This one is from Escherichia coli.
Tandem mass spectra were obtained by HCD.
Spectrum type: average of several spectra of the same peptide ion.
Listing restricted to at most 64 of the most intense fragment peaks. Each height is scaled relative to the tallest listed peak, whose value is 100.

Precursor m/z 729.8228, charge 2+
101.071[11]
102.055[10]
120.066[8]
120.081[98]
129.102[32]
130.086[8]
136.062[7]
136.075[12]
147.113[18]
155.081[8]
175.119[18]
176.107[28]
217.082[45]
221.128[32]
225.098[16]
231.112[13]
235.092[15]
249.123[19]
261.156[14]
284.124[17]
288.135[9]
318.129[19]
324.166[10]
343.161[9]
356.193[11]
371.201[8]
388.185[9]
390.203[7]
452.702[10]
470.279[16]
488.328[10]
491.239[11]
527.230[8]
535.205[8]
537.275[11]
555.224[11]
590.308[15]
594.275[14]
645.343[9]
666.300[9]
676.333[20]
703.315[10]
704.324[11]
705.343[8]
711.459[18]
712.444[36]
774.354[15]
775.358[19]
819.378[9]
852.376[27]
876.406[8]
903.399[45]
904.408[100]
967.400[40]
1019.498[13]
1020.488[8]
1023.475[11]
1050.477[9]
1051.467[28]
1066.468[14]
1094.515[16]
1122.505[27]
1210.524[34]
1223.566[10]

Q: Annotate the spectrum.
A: 102.06 [E immonium], 120.08 [F immonium], 129.10 [y(1)-H2O], 130.09 [y(1)-NH3], 147.11 [y(1)], 221.13 [a(2)], 231.11 [b(2)-H2O], 249.12 [b(2)], 261.16 [y(3)], 288.14 [b(3)-H2O], 390.20 [y(4)], 535.21 [int(EEFE)], 537.28 [y(5)], 666.30 [y(6)], 852.38 [y(8)], 967.40 [y(9)], 1066.47 [y(10)], 1210.52 [y(12)]

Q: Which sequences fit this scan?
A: {"FTGSVDGEEFEGGK": "almost certain, 99%"}

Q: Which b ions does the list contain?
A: b2.

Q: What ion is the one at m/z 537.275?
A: m/z 537.275 is labelled y(5), which refers to the last 5 residues (FEGGK), charge 1+.